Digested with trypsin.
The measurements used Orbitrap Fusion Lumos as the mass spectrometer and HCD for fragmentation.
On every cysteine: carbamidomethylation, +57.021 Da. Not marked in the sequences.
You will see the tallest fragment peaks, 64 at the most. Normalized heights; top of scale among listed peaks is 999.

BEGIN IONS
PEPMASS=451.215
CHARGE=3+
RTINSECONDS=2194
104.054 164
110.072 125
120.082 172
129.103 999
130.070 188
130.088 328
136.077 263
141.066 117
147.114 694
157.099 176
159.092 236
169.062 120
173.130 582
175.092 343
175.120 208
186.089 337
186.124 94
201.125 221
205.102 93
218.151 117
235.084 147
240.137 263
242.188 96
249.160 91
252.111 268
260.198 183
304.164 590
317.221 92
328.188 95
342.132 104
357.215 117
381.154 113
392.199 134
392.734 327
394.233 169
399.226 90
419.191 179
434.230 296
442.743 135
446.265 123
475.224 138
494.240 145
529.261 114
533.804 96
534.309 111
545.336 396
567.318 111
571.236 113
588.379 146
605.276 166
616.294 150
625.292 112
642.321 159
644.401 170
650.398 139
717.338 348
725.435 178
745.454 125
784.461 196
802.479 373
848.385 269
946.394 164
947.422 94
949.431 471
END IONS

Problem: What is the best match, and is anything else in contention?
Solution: MASITMTSHNMK, 99%

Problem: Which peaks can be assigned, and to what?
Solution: [(147.114, "y1"), (392.199, "y3"), (529.261, "y4"), (616.294, "y5"), (717.338, "y6"), (848.385, "y7"), (949.431, "y8"), (475.224, "y8^2"), (129.103, "y1-H2O"), (130.088, "y1-NH3"), (175.092, "a2"), (104.054, "M immonium"), (110.072, "H immonium")]

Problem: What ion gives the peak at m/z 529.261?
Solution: For m/z 529.261, the assignment is y4: the last 4 residues (HNMK), charge 1+.